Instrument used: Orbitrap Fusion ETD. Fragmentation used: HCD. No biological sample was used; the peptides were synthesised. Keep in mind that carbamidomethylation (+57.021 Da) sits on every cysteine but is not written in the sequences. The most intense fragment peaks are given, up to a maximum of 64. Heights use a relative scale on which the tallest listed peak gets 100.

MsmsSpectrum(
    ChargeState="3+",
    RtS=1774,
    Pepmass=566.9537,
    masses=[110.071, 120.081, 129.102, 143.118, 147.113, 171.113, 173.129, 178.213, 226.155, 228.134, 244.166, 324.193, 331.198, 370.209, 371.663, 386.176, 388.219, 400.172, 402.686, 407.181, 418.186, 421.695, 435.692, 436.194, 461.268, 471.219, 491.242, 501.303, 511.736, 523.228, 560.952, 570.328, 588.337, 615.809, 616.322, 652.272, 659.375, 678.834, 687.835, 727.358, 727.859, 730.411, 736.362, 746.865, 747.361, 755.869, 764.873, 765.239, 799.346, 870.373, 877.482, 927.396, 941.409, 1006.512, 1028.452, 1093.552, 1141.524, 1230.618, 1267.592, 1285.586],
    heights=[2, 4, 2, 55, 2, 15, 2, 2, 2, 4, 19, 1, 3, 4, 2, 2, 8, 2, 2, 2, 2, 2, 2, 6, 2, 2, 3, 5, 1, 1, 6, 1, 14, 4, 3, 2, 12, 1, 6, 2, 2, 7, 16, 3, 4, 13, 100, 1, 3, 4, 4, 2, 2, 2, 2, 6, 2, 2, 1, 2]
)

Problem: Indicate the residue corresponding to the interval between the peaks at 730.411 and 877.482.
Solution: The step is 147.071; phenylalanine (F) has residue mass 147.068 and matches it.

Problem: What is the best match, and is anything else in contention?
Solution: GIGPGSHSEFAASIGSPK [near certain]

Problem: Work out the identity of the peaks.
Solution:
110.071: immonium H
120.081: immonium F
129.102: y1-H2O
143.118: a2
147.113: y1
171.113: b2
226.155: y2-H2O
228.134: b3
244.166: y2
331.198: y3
370.209: y4-H2O
388.219: y4
402.686: b9-H2O²⁺
491.242: y15³⁺
501.303: y5
511.736: b11-H2O²⁺
560.952: parent-H2O³⁺
570.328: y6-H2O
588.337: y6
615.809: y12²⁺
659.375: y7
678.834: y14-H2O²⁺
687.835: y14²⁺
727.358: y15-H2O²⁺
727.859: y15-H2O²⁺ 13C
730.411: y8
736.362: y15²⁺
755.869: y16-H2O²⁺
764.873: y16²⁺
877.482: y9
1006.512: y10
1093.552: y11
1230.618: y12